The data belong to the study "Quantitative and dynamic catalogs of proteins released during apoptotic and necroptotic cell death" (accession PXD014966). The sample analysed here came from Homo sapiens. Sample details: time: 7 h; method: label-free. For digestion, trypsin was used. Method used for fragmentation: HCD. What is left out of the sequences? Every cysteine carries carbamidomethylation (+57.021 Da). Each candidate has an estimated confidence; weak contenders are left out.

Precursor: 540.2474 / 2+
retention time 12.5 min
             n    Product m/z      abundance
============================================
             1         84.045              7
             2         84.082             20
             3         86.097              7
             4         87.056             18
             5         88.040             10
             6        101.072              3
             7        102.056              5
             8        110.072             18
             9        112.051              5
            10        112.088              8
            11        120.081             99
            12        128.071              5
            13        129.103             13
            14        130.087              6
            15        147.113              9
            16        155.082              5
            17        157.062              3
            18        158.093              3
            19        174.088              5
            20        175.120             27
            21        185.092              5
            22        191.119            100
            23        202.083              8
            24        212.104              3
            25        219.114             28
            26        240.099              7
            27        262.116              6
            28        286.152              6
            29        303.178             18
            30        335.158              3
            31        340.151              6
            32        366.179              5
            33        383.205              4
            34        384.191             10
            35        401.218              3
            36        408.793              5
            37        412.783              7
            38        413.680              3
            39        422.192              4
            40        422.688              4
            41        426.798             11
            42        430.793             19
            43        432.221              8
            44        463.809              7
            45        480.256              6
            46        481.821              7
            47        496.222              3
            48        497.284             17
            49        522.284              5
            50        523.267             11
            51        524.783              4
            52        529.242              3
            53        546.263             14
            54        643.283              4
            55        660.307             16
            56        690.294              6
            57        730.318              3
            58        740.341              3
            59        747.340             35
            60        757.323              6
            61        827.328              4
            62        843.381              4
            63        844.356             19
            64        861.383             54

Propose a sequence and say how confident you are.
AFNSNNEQR (confidence 99%)

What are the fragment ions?
84.045 is immonium E-H2O, 87.056 is immonium N, 101.072 is immonium Q, 102.056 is immonium E, 112.088 is immonium R-NH3, 120.081 is immonium F, 158.093 is y1-NH3, 174.088 is int. NS-CO, 175.120 is y1, 191.119 is a2, 202.083 is int. NS, 219.114 is b2, 286.152 is y2-NH3, 303.178 is y2, 422.192 is y7-H2O²⁺, 432.221 is y3, 496.222 is y8-NH3²⁺, 529.242 is y4-NH3, 546.263 is y4, 643.283 is y5-NH3, 660.307 is y5, 730.318 is y6-NH3, 747.340 is y6, 844.356 is y7-NH3, 861.383 is y7

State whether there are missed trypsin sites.
The peptide contains none.